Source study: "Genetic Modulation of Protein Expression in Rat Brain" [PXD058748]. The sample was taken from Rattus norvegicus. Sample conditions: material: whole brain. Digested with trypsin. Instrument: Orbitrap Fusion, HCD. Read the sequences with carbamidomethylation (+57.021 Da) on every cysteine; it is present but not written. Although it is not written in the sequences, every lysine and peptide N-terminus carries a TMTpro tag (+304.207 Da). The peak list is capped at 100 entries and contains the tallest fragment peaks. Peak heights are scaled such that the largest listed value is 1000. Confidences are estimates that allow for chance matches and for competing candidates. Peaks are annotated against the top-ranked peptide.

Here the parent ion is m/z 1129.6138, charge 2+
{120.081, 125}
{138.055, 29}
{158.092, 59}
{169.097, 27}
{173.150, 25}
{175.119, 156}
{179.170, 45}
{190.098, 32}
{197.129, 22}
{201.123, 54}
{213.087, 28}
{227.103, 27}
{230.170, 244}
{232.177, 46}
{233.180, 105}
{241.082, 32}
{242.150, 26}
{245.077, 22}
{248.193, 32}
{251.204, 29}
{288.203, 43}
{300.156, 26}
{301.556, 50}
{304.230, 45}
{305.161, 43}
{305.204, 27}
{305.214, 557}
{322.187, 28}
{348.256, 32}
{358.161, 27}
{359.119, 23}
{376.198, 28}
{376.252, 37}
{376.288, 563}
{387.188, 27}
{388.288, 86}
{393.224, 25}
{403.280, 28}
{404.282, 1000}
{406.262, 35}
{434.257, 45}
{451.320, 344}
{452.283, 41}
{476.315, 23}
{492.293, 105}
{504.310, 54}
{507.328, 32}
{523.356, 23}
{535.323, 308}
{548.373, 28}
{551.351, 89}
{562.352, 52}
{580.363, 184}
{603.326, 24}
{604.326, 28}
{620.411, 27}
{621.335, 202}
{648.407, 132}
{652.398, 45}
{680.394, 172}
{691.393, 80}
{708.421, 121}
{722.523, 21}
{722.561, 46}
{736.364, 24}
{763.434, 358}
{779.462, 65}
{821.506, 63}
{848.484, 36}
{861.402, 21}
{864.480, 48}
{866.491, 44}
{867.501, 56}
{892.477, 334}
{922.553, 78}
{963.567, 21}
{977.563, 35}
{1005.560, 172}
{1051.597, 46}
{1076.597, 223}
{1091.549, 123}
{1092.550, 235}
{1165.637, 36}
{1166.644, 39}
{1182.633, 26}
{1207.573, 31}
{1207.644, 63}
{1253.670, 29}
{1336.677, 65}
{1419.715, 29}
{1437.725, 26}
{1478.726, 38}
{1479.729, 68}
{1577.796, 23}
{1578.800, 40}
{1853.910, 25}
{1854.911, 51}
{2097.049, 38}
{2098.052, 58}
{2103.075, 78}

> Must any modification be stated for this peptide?
Negative.

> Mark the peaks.
451.320: y1
580.363: y2
708.421: y3
821.506: y4
922.553: y5
1051.597: y6
1182.633: y7
1253.670: y8
404.282: b1
535.323: b2
648.407: b3
763.434: b4
892.477: b5
1005.560: b6
1076.597: b7
1207.644: b8
1336.677: b9
1437.725: b10
562.352: y2-H2O
691.393: y3-NH3
1419.715: b10-H2O
376.288: a1
507.328: a2
620.411: a3
864.480: a5
977.563: a6
242.150: internal LQ
245.077: internal DE
358.161: internal LDE
305.214: tag ion

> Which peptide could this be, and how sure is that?
VMLDELAMETLQEK (near certain)
Probably co-isolated: VFEVSLADLQNDEVAFR (2+, m/z 1128.59): y1 175.119, y2 322.187, y3 393.224, y4 492.293, b2 551.351, y5 621.335, b3 680.394, y6 736.364, b4 779.462, b5 866.491, y9 1091.549, b8 1165.637